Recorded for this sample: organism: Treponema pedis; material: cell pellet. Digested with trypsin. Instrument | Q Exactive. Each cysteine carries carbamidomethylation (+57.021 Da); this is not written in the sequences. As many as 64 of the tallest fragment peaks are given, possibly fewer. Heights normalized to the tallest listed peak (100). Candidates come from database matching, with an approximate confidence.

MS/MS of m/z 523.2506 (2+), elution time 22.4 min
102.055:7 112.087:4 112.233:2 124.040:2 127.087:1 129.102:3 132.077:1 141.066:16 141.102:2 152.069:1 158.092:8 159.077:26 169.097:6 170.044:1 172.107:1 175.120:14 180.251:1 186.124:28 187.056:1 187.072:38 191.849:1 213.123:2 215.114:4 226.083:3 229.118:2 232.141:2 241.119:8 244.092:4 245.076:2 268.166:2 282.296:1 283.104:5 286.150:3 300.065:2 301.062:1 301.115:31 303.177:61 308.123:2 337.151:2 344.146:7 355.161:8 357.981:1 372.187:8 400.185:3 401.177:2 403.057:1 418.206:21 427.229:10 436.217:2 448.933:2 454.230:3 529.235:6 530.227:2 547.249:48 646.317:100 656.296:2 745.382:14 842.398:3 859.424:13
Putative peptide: GENVVEDAGR
Confidence: 99%
Modified residues: none
Calculated monoisotopic mass: 1044.4836 Da
Error: +2.9 ppm
Intensity explained: 78%
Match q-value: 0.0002
Precursor neutral mass: 1044.487 Da
Interpreted peaks:
102.055 7 imm(E)
112.087 4 imm(R-NH3)
112.233 2 unassigned
124.040 2 unassigned
127.087 1 unassigned
129.102 3 unassigned
132.077 1 unassigned
141.066 16 unassigned
141.102 2 unassigned
152.069 1 unassigned
158.092 8 y1-NH3
159.077 26 a2
169.097 6 unassigned
170.044 1 unassigned
172.107 1 unassigned
175.120 14 y1
180.251 1 unassigned
186.124 28 unassigned
187.056 1 unassigned
187.072 38 b2
191.849 1 unassigned
213.123 2 unassigned
215.114 4 y2-NH3
226.083 3 internal-EN-H2O
229.118 2 internal-VE
232.141 2 y2
241.119 8 unassigned
244.092 4 internal-EN
245.076 2 internal-ED
268.166 2 unassigned
282.296 1 unassigned
283.104 5 b3-H2O
286.150 3 y3-NH3
300.065 2 unassigned
301.062 1 unassigned
301.115 31 b3
303.177 61 y3
308.123 2 unassigned
337.151 2 unassigned
344.146 7 internal-VED
355.161 8 unassigned
357.981 1 unassigned
372.187 8 a4
400.185 3 b4
401.177 2 y4-NH3
403.057 1 unassigned
418.206 21 y4
427.229 10 unassigned
436.217 2 unassigned
448.933 2 unassigned
454.230 3 unassigned
529.235 6 y5-H2O
530.227 2 unassigned
547.249 48 y5
646.317 100 y6
656.296 2 unassigned
745.382 14 y7
842.398 3 y8-NH3
859.424 13 y8